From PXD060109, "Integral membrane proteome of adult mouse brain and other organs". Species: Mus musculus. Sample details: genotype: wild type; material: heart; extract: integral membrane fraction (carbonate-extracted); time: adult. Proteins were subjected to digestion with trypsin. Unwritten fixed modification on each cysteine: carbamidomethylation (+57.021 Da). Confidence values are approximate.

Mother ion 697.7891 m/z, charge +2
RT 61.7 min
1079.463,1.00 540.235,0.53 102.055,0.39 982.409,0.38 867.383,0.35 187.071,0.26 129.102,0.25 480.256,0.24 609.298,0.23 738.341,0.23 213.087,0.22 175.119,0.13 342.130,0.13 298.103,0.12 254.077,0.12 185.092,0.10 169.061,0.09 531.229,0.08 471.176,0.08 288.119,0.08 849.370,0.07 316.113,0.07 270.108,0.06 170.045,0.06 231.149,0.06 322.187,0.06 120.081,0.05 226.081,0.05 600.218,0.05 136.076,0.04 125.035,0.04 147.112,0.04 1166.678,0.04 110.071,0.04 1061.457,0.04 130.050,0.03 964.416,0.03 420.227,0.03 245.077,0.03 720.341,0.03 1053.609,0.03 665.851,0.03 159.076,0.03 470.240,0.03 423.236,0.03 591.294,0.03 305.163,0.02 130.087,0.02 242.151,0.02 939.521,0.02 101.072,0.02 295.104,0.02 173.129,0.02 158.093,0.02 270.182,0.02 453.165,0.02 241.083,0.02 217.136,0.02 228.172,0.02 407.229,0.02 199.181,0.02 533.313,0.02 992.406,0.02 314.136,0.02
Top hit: [+27.9949]-TGEPDEEEGTFR
Confidence: low
Could also be: T[+27.9949]GEPDEEEGTFR, low
The fragments leave the site open.
Organism: Mus musculus
Matched peaks (top candidate):
m/z 1079.463: y9
m/z 540.235: y9^2+
m/z 102.055: a1
m/z 982.409: y8
m/z 867.383: y7
m/z 187.071: b2
m/z 480.256: y4
m/z 609.298: y5
m/z 738.341: y6
m/z 213.087: int(PD)
m/z 175.119: y1
m/z 342.130: int(EPD)
m/z 298.103: b3-H2O
m/z 185.092: int(PD-CO)
m/z 169.061: b2-H2O
m/z 531.229: y9-H2O^2+
m/z 288.119: a3
m/z 849.370: y7-H2O
m/z 316.113: b3
m/z 322.187: y2
m/z 120.081: immonium F
m/z 600.218: int(PDEEE)
m/z 1061.457: y9-H2O
m/z 130.050: b1
m/z 245.077: int(DE)
m/z 159.076: a2
m/z 423.236: y3
m/z 591.294: y5-H2O
m/z 305.163: y2-NH3
m/z 158.093: y1-NH3